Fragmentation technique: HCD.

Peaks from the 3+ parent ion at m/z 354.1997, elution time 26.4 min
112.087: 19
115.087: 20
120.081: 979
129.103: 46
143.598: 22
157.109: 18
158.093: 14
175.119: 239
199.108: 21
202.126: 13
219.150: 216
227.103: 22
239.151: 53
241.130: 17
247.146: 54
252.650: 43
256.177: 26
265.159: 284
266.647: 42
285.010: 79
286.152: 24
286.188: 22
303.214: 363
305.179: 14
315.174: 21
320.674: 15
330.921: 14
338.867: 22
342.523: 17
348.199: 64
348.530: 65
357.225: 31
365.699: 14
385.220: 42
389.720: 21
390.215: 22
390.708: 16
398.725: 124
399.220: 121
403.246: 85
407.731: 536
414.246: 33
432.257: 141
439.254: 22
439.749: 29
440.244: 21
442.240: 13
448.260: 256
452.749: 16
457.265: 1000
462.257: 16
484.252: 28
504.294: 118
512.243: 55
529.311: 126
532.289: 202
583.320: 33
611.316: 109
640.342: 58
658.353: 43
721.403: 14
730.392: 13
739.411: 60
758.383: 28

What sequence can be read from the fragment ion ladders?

The 3+ precursor at m/z 354.1997 corresponds to a neutral mass of 1059.577 Da.

The y series goes from the C-terminus, and its starting value is water plus a proton (19.018):
y1 175.119: +156.101 = R
y2 303.214: +128.095 = K
y3 432.257: +129.043 = E
y4 529.311: +97.054 = P
y5 658.353: +129.042 = E
What is left from the last y ion to MH+: 402.23 = a stretch that the mass alone does not identify

b-ion series, N-terminus onward, starting at 1.007 (a proton):
b2 247.146: +246.139 = tentatively F + V, order unknown
b3 403.246: +156.100 = R
b4 532.289: +129.043 = E
b6 758.383: +226.094 = tentatively E + P, order unknown
Step from the final b ion to the whole peptide (MH+ - H2O): 284.19 = tentatively K + R, order unknown

So far the sequence reads <gap 246.139>REPEKR, with masses in place of the unread parts.

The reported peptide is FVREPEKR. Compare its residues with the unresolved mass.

The gap of 246.139 is FV, calculated 246.137.
Whole peptide: calculated 1059.583 Da, measured 1059.577.

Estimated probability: 0.99
Identified fragments:
175.119 → y1+
303.214 → y2+
432.257 → y3+
529.311 → y4+
265.159 → y4++
658.353 → y5+
407.731 → y6++
457.265 → y7++
305.179 → y7+++
247.146 → b2+
403.246 → b3+
202.126 → b3++
532.289 → b4+
266.647 → b4++
315.174 → b5++
758.383 → b6+
157.109 → y1-H2O+
158.093 → y1-NH3+
286.188 → y2-NH3+
143.598 → y2-NH3++
414.246 → y3-H2O+
640.342 → y5-H2O+
320.674 → y5-H2O++
398.725 → y6-H2O++
399.220 → y6-NH3++
448.260 → y7-H2O++
219.150 → a2+
504.294 → a4+
730.392 → a6+
348.199 → precursor-H2O+++
348.530 → precursor-NH3+++
199.108 → int EP-CO
227.103 → int EP
256.177 → int VR
286.152 → int RE
385.220 → int VRE
112.087 → Imm-R-NH3
120.081 → Imm-F